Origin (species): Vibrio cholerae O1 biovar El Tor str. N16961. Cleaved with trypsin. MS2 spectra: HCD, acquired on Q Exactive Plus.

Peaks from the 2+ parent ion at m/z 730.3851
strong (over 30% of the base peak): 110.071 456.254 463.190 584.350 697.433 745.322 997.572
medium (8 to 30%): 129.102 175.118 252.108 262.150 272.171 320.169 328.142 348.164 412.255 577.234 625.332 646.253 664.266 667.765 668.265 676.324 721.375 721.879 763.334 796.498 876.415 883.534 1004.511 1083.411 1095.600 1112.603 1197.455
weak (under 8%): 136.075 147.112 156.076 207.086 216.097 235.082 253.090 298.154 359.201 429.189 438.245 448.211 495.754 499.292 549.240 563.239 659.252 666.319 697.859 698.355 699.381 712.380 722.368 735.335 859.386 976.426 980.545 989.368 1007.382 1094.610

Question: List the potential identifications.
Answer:
* [-17.0265]-QVHDNSVLKPSPR	0.99

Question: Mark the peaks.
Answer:
175.118	y1+
272.171	y2+
359.201	y3+
456.254	y4+
584.350	y5+
697.433	y6+
796.498	y7+
883.534	y8+
997.572	y9+
499.292	y9++
1112.603	y10+
625.332	y11++
348.164	b3+
463.190	b4+
577.234	b5+
664.266	b6+
763.334	b7+
876.415	b8+
1004.511	b9+
438.245	y4-H2O+
980.545	y9-NH3+
646.253	b6-H2O+
745.322	b7-H2O+
859.386	b8-NH3+
320.169	a3+
549.240	a5+
735.335	a7+
721.375	p-H2O++
721.879	p-NH3++
253.090	internal-HD
110.071	imm(H)